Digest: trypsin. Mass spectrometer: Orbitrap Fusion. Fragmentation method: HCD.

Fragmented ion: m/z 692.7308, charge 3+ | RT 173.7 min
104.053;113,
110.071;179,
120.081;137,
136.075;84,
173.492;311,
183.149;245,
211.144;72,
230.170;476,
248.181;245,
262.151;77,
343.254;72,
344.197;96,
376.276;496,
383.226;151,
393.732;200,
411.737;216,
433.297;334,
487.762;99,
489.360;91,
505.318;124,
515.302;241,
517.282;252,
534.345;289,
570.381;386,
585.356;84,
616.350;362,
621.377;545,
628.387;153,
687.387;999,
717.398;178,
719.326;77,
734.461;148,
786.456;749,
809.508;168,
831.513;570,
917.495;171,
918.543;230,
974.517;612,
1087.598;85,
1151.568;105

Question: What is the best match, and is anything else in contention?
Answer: (+229.16)-TADVAVMGLASPLSTGK(+229.16) (99%)

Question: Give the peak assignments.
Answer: 687.387 = b5, 786.456 = b6, 974.517 = b8, 831.513 = y6, 621.377 = y4, 376.276 = y1, 230.170 = intact tag, 616.350 = b4, 433.297 = y2, 534.345 = y3, 517.282 = b3, 183.149 = internal PL-CO, 918.543 = y7, 917.495 = b7, 734.461 = y5, 104.053 = immonium M, 1087.598 = b9, 211.144 = internal PL

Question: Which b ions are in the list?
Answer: b3, b4, b5, b6, b7, b8 and b9.